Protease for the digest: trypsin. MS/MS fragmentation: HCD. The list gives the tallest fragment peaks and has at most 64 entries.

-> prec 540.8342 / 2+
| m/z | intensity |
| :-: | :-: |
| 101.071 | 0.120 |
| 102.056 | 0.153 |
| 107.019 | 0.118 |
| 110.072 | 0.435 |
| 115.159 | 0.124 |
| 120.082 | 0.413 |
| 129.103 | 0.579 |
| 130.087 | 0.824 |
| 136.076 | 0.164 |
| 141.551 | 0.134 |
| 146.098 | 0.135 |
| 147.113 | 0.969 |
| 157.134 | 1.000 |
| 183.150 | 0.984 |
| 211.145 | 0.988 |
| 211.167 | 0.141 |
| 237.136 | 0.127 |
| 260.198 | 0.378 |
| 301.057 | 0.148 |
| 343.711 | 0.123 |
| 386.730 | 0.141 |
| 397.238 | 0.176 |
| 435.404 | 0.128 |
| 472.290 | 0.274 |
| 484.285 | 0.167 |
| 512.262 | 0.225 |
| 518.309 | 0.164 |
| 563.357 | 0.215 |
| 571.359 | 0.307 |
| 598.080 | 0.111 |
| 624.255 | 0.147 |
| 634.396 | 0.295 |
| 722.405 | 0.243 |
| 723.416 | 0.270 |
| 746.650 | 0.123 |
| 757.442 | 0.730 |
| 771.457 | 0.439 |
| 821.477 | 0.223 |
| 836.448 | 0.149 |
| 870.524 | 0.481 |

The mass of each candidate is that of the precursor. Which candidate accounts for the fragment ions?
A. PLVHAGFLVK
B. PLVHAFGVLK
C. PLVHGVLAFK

Answer: B
Matching the b and y ions to the spectrum gives 8 for A, 10 for B and 5 for C.

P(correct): 0.99
Peak assignments:
- 110.072: immonium H
- 120.082: immonium F
- 129.103: y1-H2O
- 130.087: y1-NH3
- 147.113: y1
- 183.150: a2
- 211.145: b2
- 237.136: internal VH
- 260.198: y2
- 518.309: b5
- 563.357: y5
- 634.396: y6
- 722.405: b7
- 771.457: y7
- 821.477: b8
- 870.524: y8